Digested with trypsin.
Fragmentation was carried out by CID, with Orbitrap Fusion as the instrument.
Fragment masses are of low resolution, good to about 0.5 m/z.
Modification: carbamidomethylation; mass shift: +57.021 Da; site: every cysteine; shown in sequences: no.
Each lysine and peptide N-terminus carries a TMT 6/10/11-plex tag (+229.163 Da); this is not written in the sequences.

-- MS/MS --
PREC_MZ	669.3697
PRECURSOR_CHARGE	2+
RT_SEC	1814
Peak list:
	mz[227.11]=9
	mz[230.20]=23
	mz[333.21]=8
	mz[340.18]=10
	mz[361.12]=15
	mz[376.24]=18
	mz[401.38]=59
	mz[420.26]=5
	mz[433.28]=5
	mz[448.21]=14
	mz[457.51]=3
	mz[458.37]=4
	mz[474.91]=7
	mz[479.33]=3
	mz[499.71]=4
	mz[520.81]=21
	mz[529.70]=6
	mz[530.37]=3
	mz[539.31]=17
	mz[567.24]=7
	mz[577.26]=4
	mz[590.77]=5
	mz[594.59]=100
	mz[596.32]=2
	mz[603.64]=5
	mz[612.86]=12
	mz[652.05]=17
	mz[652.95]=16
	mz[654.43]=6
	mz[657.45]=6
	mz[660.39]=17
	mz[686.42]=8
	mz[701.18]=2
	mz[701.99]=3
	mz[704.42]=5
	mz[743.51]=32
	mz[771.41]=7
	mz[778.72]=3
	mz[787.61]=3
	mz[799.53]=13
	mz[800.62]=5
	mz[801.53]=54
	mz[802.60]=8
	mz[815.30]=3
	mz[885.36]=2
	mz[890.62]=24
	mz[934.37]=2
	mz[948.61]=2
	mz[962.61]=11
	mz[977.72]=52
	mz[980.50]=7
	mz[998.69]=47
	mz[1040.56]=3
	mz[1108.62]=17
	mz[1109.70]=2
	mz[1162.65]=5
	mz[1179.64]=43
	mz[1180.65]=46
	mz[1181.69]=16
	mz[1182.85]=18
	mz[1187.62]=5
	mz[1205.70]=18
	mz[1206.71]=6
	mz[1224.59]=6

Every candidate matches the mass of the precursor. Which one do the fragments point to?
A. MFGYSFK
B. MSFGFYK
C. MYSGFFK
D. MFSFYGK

Best fit: B

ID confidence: 99%
Peak labels:
m/z 376.24: y1+
m/z 539.31: y2+
m/z 686.42: y3+
m/z 743.51: y4+
m/z 890.62: y5+
m/z 977.72: y6+
m/z 361.12: b1+
m/z 448.21: b2+
m/z 799.53: b5+
m/z 962.61: b6+
m/z 577.26: b3-H2O+
m/z 333.21: a1+
m/z 420.26: a2+
m/z 567.24: a3+
m/z 771.41: a5+
m/z 660.39: parent-H2O++
m/z 800.62: b5+ isotope